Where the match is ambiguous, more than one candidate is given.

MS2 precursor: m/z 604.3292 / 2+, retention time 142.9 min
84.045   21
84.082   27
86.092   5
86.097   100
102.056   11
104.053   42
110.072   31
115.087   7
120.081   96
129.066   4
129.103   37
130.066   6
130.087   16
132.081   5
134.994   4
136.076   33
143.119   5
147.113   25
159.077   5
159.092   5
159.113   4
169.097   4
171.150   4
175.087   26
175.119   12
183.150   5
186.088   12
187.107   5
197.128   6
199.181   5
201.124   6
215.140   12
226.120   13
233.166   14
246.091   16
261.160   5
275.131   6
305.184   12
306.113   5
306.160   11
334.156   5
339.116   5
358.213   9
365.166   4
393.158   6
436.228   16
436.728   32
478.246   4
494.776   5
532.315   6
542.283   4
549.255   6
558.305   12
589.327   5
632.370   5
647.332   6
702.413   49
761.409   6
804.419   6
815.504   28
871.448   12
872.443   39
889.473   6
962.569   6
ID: GGMFLVANLGTK
Confidence: high, 99%
Mods: none
Monoisotopic mass: 1206.6431 Da
Share of listed intensity explained: 53%
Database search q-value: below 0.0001
From protein: Biotinidase (Btd, Q8CIF4)
Location: 142-153
Taxon: Mus musculus
Precursor neutral mass: 1206.644 Da
Assigned peaks:
ion	m/z
y1	147.113
y3	305.184
y5	532.315
y7	702.413
y8	815.504
y9	962.569
b3	246.091
b4	393.158
y1-H2O	129.103
y1-NH3	130.087
a4	365.166
internal GT	159.077
internal AN	186.088
internal FL-CO	233.166
internal FL	261.160
Imm-K-NH3	84.082
Imm-L/I	86.097
Imm-M	104.053
Imm-F	120.081

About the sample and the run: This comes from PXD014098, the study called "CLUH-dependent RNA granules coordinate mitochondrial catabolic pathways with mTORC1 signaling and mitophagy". Taxon: Mus musculus. Experimental condition: material: primary hepatocytes; genotype: liver-specific Cluh knockout. The protease here was trypsin. Mass spectrometer Q Exactive, fragmentation HCD.